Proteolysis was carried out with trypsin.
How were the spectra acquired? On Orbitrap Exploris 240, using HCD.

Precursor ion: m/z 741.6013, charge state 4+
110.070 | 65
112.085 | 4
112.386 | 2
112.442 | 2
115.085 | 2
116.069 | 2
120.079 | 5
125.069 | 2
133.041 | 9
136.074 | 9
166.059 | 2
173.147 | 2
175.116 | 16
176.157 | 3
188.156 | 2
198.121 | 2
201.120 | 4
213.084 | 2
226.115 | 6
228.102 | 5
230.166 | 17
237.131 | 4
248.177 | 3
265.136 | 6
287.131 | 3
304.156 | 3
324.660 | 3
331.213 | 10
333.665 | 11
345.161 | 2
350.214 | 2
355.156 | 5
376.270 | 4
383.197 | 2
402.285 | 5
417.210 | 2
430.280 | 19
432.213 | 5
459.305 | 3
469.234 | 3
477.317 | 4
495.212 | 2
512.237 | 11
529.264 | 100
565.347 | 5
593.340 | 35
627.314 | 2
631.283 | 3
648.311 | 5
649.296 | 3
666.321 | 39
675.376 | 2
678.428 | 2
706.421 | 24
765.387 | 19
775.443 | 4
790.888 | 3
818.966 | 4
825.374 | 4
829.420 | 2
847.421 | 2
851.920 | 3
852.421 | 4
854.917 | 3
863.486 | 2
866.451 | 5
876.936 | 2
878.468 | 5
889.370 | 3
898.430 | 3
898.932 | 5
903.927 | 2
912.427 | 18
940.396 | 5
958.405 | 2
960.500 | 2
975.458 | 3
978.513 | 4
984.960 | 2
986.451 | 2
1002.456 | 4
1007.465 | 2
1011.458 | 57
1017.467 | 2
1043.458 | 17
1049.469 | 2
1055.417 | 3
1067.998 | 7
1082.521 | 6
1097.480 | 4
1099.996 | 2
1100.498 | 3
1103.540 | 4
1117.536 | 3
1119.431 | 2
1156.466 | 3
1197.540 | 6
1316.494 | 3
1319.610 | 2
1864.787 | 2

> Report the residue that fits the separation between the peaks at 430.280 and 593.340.
The two peaks differ by 163.060; this matches tyrosine (Y), residue mass 163.063.

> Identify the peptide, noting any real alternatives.
[+229.1629]-TVYLC[+57.0215]TDDNLRGADM[+15.9949]DIVHPQER (confidence 99%)

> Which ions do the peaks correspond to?
110.070 is H immonium; 112.085 is R-NH3 immonium; 133.041 is C(cam) immonium; 136.074 is Y immonium; 175.116 is y1; 198.121 is internal-PQ-CO; 226.115 is internal-PQ; 230.166 is tag ion; 237.131 is internal-VH; 265.136 is y4²⁺; 287.131 is y2-NH3; 304.156 is y2; 324.660 is y5-H2O²⁺; 331.213 is b1; 333.665 is y5²⁺; 350.214 is internal-IVH; 355.156 is internal-PQE; 383.197 is y6²⁺; 402.285 is a2; 430.280 is b2; 432.213 is y3; 512.237 is y4-NH3; 529.264 is y4; 565.347 is a3; 593.340 is b3; 648.311 is y5-H2O; 649.296 is y5-NH3; 666.321 is y5; 678.428 is a4; 706.421 is b4; 765.387 is y6; 790.888 is b11²⁺; 854.917 is b13²⁺; 866.451 is b5; 878.468 is y7; 912.427 is b14²⁺; 1017.467 is y18-CH4SO²⁺; 1043.458 is b16²⁺; 1049.469 is y18²⁺; 1082.521 is b7; 1099.996 is b17²⁺; 1100.498 is b17²⁺ isotope; 1197.540 is b8; 1319.610 is y12-CH4SO

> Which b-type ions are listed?
b1, b2, b3, b4, b5, b7, b8, b11, b13, b14, b16 and b17.